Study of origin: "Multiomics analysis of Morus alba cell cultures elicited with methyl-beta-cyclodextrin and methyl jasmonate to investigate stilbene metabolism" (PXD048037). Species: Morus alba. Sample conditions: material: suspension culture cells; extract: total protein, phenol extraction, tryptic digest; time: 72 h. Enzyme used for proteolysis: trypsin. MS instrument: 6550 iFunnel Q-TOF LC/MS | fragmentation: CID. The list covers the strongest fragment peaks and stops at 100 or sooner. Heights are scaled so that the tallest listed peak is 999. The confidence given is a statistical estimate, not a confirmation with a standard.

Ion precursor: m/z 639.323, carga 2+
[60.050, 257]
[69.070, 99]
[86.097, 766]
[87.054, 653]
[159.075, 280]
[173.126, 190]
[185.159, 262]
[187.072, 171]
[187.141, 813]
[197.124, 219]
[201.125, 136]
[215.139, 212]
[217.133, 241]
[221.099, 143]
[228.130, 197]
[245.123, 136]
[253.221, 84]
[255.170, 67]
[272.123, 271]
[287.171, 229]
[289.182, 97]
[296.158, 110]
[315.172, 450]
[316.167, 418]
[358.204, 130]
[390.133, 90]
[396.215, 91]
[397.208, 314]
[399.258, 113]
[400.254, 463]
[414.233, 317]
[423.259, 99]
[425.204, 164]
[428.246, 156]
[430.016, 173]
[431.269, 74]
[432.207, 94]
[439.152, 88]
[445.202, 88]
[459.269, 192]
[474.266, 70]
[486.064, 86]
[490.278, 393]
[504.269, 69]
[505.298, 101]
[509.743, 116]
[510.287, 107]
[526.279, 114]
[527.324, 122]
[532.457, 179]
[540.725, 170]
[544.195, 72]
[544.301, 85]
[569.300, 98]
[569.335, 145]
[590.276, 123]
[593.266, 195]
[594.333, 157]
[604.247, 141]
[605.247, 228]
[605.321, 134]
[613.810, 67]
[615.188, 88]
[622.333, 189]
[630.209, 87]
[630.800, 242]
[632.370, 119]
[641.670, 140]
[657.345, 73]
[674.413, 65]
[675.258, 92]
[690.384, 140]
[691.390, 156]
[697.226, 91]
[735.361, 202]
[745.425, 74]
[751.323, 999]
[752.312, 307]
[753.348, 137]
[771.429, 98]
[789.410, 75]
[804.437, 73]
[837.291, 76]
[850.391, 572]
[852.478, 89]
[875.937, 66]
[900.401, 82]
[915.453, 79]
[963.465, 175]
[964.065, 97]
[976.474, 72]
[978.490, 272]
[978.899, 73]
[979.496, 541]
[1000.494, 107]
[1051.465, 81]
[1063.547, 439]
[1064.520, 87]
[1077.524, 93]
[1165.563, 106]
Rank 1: ISNLVFGDPC(cam)R - near certain, 99%
Modified residues: carbamidomethylation on C10
Molecular formula: C55H88N16O17S
Monoisotopic mass: 1276.6234 Da
Explained intensity: 24%
Bonds covered: 6 of 10
From protein: Beta-galactosidase (L484_008787, W9SXA5)
Location: 875-885
Precursor neutral mass: 1276.631 Da
Order not fixed by the main ion series: I1-S2, G7-D8, P9-R11
Peak identities:
* 432.207 = y3
* 604.247 = y5
* 751.323 = y6
* 850.391 = y7
* 963.465 = y8
* 1077.524 = y9
* 201.125 = b2
* 315.172 = b3
* 428.246 = b4
* 527.324 = b5
* 510.287 = b5-NH3
* 173.126 = a2
* 287.171 = a3
* 630.800 = precursor-NH3 2+
* 86.097 = Imm-L/I